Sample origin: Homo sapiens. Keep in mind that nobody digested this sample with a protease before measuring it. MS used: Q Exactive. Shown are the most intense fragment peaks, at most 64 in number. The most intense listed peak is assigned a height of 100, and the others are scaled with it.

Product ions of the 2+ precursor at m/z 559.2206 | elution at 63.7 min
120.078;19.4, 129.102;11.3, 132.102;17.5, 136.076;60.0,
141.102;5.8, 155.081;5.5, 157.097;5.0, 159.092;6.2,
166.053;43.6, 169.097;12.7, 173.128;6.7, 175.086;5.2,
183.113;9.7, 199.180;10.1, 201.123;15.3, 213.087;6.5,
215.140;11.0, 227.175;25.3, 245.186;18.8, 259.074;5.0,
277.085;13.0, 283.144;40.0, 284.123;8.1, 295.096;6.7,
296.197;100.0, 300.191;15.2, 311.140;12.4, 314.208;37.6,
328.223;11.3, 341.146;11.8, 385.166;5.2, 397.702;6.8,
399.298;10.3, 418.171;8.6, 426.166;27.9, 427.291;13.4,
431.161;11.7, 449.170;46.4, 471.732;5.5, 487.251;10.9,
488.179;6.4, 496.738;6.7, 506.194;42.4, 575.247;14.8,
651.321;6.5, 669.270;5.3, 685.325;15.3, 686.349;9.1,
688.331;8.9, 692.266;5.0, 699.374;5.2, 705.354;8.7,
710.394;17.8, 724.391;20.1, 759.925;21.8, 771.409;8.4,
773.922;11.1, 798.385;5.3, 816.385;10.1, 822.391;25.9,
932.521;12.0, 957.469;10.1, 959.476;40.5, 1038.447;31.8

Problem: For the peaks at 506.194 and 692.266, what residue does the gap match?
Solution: The difference is 186.072, which corresponds to tryptophan (W), residue mass 186.079.

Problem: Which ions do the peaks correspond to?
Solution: 166.053 (y1) | 295.096 (y2) | 449.170 (y4) | 506.194 (y5) | 692.266 (y6) | 311.140 (b2) | 426.166 (b3) | 669.270 (b5) | 277.085 (y2-H2O) | 431.161 (y4-H2O) | 488.179 (y5-H2O) | 283.144 (a2) | 284.123 (int(PGE)) | 341.146 (int(GPGE)) | 136.076 (imm. Y) | 159.092 (imm. W)

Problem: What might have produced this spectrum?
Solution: YFDWGPGEM[Oxidation]
Estimated probability: 0.99

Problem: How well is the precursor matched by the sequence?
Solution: From the calculated m/z, 559.2184, an error of +3.9 ppm follows.

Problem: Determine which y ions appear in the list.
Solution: y1, y2, y4, y5 and y6.